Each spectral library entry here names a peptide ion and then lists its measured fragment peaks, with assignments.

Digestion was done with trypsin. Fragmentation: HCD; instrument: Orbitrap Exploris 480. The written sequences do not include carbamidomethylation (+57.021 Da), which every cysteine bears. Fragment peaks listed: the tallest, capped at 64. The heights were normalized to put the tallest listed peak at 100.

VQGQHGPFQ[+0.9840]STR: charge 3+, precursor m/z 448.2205
110.07; 66 Imm-H
117.10; 31
120.08; 21 Imm-F
129.07; 7
129.10; 6
142.09; 26
158.09; 6 y1-NH3
159.11; 6
168.08; 6
169.06; 7
175.12; 22 y1
186.09; 11 internal-QG
194.08; 7
195.09; 13 internal-HG
201.12; 6
211.11; 9 b2-NH3
213.13; 7
221.10; 7
228.13; 10 b2
245.13; 7
249.10; 5
249.12; 5
259.14; 6 y2-NH3
276.13; 6
288.11; 5
288.20; 11
305.14; 15
323.15; 11 internal-GQH
363.20; 22 y3
368.69; 6 y6 2+
380.17; 6 internal-GQHG
406.18; 14
423.22; 8
425.26; 18
434.18; 13
463.22; 5
465.23; 10
465.72; 51 y8 2+
480.24; 6
491.20; 14
492.24; 15 y4
512.74; 5
514.28; 6
520.75; 7 y9-H2O 2+
521.24; 7 y9-NH3 2+
536.29; 4
540.75; 10
553.32; 14
557.77; 9
558.26; 28 y10 2+
591.28; 6
604.78; 8
605.28; 10
613.29; 33 y11-H2O 2+
613.78; 60 y11-NH3 2+
622.30; 8 y11 2+
624.36; 14
639.31; 12 y5
735.39; 17
736.36; 46 y6
752.42; 13
792.40; 22
793.38; 100 y7
930.44; 24 y8
Estimated probability: 99%

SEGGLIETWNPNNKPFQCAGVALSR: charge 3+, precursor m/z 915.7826
110.07; 6
120.08; 5 Imm-F
129.10; 4
136.08; 4
159.09; 8 Imm-W
175.12; 5 y1
185.16; 5
189.09; 12 a2
217.08; 12 b2
228.13; 9 internal-GGL
285.14; 4
301.13; 5 internal-WN
311.17; 4
313.11; 4 b4-H2O
313.22; 4
326.15; 6 internal-NPN
331.12; 19 b4
375.23; 5 y3
398.20; 6
416.21; 17 a5
426.20; 21 b5-H2O
437.21; 6
444.21; 18 b5
446.27; 9 y4
454.24; 10 internal-PNNK
529.30; 9
539.28; 5 b6-H2O
557.25; 100
602.36; 8 y6
603.31; 4 y11 2+
667.35; 4 y12 2+
673.40; 7 y7
686.33; 4 b7
724.38; 7 y13 2+
788.37; 4
821.41; 8 y15-NH3 2+
829.92; 58 y15 2+
833.43; 9 y8
878.44; 9 y16-NH3 2+
886.94; 19 y16 2+
961.49; 5 y9
971.48; 5 y17-NH3 2+
979.98; 14 y17 2+
990.13; 4
1021.99; 4 y18-NH3 2+
1023.01; 5
1030.51; 22 y18 2+
1086.02; 8 y19-H2O 2+
1086.51; 15 y19-NH3 2+
1095.03; 32 y19 2+
1108.55; 6 y10
1114.48; 6
1143.57; 5
1151.57; 21 y20 2+
1205.61; 79 y11
1265.13; 6 y23 2+
1265.64; 12 y23 2+ 13C
1273.71; 5
1307.67; 4
1333.70; 8 y12
1447.73; 4 y13
1658.84; 14 y15
1681.67; 5
2450.22; 4
Estimated probability: 99%